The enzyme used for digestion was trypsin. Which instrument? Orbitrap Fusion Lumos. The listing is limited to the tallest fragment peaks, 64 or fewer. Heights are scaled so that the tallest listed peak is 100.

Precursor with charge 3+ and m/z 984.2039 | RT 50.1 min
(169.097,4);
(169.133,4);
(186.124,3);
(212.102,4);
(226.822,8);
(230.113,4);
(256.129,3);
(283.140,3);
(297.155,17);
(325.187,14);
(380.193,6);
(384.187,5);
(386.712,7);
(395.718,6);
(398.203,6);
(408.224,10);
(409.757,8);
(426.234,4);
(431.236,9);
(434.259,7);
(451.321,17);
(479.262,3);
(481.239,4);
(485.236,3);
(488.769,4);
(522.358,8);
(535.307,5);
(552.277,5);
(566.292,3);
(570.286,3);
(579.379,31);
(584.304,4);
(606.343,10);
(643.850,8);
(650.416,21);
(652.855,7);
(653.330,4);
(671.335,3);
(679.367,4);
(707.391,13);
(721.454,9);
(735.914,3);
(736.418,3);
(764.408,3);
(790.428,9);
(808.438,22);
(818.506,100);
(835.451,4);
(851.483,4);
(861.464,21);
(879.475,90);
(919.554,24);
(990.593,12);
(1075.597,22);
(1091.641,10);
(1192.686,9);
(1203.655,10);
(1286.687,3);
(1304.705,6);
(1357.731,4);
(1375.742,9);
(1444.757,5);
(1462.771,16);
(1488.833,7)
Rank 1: [TMTpro]-ETATTAPVQTASPAQTTATPAAGAK[TMTpro]
Chance of being right: 0.99
PTMs: a TMTpro tag on the N-terminus and a TMTpro tag on K25
Theoretical neutral mass: 2949.5904 Da
Precursor mass error: -0.2 ppm
Bond coverage: 21 of 24
Precursor neutral mass: 2949.590 Da
Fragment ions: 169.10 -> internal-AP; 212.10 -> internal-QT-H2O; 230.11 -> internal-QT; 256.13 -> internal-ASP; 297.16 -> internal-PAQ; 325.19 -> internal-PVQ; 384.19 -> internal-SPAQ; 398.20 -> internal-PAQT; 409.76 -> y6^2; 426.23 -> internal-PVQT; 434.26 -> b1; 451.32 -> y1; 522.36 -> y2; 535.31 -> b2; 570.29 -> internal-PAQTTA; 579.38 -> y3; 584.30 -> internal-PVQTAS; 606.34 -> b3; 650.42 -> y4; 707.39 -> b4; 721.45 -> y5; 735.91 -> y13-H2O^2; 736.42 -> y13-H2O^2+i; 790.43 -> b5-H2O; 808.44 -> b5; 818.51 -> y6; 851.48 -> a6; 861.46 -> b6-H2O; 879.48 -> b6; 919.55 -> y7; 990.59 -> y8; 1075.60 -> b8; 1091.64 -> y9; 1192.69 -> y10; 1203.66 -> b9; 1286.69 -> b10-H2O; 1304.71 -> b10; 1357.73 -> b11-H2O; 1375.74 -> b11; 1444.76 -> b12-H2O; 1462.77 -> b12; 1488.83 -> y13